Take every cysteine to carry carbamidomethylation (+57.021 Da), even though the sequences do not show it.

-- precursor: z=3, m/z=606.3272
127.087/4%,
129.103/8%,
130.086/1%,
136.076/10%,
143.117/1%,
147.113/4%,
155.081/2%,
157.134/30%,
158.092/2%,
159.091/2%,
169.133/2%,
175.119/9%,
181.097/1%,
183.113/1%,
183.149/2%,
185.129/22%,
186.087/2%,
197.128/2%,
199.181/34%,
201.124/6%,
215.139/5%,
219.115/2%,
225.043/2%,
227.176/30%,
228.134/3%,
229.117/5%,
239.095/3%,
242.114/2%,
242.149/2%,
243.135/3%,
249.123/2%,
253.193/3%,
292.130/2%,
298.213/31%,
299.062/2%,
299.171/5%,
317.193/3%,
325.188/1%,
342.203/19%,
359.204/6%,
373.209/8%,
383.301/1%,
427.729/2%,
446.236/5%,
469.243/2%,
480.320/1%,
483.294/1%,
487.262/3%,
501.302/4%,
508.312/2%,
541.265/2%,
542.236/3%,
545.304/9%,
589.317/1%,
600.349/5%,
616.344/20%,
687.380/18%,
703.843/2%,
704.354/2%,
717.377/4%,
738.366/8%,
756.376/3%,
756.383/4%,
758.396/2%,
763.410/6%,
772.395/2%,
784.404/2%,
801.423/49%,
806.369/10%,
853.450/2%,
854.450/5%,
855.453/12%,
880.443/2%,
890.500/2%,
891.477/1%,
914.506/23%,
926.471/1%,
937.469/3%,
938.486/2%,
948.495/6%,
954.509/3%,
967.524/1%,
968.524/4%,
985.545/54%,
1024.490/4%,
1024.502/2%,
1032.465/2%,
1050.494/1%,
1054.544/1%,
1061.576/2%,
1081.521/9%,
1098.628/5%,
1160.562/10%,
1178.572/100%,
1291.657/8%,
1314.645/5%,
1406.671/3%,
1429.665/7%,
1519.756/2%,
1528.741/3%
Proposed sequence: AILIDLPGSGYSEKPEK
Match probability: 99%
Mods: none
Molecular formula: C82H133N19O27
Error: -1.1 ppm
Matched intensity: 40%
Backbone bonds with an ion: 13 of 16
Protein match: Alpha/beta hydrolase (HWQ14_15815, A0A7H8UGP1)
Order taken from the database: A1-I2, S12-E13, P15-E16
Interpreted peaks:
mz,ion
147.113,y1
373.209,y3
501.302,y4
717.377,y6
880.443,y7
937.469,y8
469.243,y8++
1024.490,y9
1081.521,y10
541.265,y10++
1178.572,y11
1291.657,y12
1406.671,y13
703.843,y13++
1519.756,y14
185.129,b2
298.213,b3
129.103,y1-H2O
130.086,y1-NH3
483.294,y4-H2O
242.149,y4-H2O++
1160.562,y11-H2O
508.312,b5-H2O
157.134,a2
242.114,int PGS
342.203,int LID
136.076,immonium Y
704.354,y13++ isotope
938.486,y8 isotope

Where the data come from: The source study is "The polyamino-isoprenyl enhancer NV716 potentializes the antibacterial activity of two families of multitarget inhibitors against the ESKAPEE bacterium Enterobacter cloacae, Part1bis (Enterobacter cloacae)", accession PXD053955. The biological source of the sample is Enterobacter cloacae. Digested with trypsin. The experiment used Q Exactive Plus as its mass spectrometer. Multiply charged fragments may be listed at their singly charged m/z, since the data were charge-deconvoluted.